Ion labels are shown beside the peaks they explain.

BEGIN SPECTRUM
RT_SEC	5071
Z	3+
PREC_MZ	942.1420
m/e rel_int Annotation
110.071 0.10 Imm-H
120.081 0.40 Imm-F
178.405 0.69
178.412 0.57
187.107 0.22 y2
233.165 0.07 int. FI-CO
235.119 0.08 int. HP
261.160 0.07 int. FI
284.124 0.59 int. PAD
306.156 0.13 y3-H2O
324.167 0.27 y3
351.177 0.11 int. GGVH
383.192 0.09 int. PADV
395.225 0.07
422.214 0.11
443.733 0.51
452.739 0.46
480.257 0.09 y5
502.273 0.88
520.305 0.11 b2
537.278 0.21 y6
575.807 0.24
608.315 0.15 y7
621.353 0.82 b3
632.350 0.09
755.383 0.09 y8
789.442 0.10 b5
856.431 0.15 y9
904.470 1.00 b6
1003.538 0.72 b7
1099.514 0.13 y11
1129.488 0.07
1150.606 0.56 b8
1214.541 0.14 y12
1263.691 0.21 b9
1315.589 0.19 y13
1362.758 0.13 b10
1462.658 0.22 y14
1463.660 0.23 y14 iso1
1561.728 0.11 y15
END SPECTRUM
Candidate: [TMTpro]-TNTPADVFIVFTDNETFAGGVHPA 0.99
Modified residues: a TMTpro tag on the N-terminus
Molecular formula: C122[13C]7H191N29[15N]2O40
Calculated mass: 2823.4040 Da
Cleavages seen: 18 of 23
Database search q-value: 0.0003
Protein: RNA-binding protein RO60 (RO60, P10155)
Protein positions: 457-480
Organism: Homo sapiens

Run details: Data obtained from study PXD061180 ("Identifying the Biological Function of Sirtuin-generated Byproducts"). Species sampled: Homo sapiens. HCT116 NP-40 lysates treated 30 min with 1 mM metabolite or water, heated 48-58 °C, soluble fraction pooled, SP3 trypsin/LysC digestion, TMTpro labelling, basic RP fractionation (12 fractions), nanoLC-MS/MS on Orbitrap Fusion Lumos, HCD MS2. Recorded for this sample: strain: HCT116; material: cell lysate; extract: soluble fraction after 48-58 °C heat gradient; multiplexed treatments: water control, O-acetyl-ADP-ribose, ADP-ribose, nicotinamide, NAD, AMP (1 mM each). The proteins were cleaved with trypsin. For these measurements the instrument was Orbitrap Fusion Lumos and fragmentation was done by HCD.